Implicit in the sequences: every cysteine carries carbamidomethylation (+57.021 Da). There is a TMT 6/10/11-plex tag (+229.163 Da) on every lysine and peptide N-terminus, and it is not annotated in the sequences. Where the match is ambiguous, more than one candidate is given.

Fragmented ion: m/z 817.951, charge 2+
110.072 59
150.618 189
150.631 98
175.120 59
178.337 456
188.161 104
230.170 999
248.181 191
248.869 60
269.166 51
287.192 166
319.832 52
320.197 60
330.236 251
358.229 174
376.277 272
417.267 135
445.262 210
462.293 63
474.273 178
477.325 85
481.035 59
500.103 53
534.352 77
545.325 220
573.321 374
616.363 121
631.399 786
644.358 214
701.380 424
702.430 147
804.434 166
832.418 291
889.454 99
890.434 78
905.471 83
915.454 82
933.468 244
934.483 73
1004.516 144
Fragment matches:
- whole tag, 230.170
- b1+, 287.192
- a2+, 330.236
- b2+, 358.229
- y1+, 376.277
- a3+, 417.267
- b3+, 445.262
- y2+, 477.325
- y3+, 534.352
- a4+, 545.325
- b4+, 573.321
- a5+, 616.363
- y4+, 631.399
- b5+, 644.358
- b6+, 701.380
- y5+, 702.430
- b7+, 832.418
- a8+, 905.471
- b8-H2O+, 915.454
- b8+, 933.468
Peptide: GASQAGMTAPGTK [confident]
Mods: only the fixed ones; Monoisotopic mass: 1633.8863 Da; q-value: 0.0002; Source protein: Calponin-1 (CNN1, P51911); Position in protein: 213-225; Species: Homo sapiens; Measured neutral mass: 1633.887 Da

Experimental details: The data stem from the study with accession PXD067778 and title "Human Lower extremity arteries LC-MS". Species sampled: Homo sapiens. Peptides were produced with trypsin as the protease. Data were collected with HCD fragmentation on TripleTOF 5600.